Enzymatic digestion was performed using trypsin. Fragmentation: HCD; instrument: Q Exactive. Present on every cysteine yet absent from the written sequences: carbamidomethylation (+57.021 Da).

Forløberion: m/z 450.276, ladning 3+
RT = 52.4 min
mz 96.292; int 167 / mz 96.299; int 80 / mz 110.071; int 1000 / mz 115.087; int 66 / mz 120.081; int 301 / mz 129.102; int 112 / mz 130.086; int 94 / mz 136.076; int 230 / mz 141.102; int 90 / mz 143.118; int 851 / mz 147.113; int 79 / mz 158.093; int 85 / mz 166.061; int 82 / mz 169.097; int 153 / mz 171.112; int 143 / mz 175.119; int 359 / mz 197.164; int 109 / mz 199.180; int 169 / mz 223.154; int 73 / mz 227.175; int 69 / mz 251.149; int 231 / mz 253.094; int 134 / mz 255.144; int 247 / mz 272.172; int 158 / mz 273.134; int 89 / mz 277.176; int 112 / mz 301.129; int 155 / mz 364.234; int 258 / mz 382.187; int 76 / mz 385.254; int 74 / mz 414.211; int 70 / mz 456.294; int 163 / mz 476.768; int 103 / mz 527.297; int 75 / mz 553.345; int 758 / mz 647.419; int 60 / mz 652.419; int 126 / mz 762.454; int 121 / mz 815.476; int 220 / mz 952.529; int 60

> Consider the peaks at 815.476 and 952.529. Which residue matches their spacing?
The gap is 137.053, which matches histidine (H), residue mass 137.059.

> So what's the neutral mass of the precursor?
1347.806 Da [(m/z − 1.00728) × 3].

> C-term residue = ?
Arginine (R).

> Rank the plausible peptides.
#1 GIIIHYVPALPR	high, 99%

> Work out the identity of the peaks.
110.071 Imm-H, 136.076 Imm-Y, 141.102 int. PA-CO, 143.118 a2, 158.093 y1-NH3, 169.097 int. PA, 171.112 b2, 175.119 y1, 199.180 int. II-CO, 223.154 int. IH-CO, 227.175 int. II, 251.149 int. IH, 255.144 y2-NH3, 272.172 y2, 273.134 int. HY-CO, 277.176 y5^2, 301.129 int. HY, 364.234 int. IIH, 385.254 y3, 414.211 int. IHY, 456.294 y4, 476.768 y8^2, 527.297 int. IIHY, 553.345 y5, 652.419 y6, 815.476 y7, 952.529 y8

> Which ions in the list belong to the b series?
b2.

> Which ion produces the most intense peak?
m/z 110.071 corresponds to Imm-H, i.e. the immonium ion of histidine.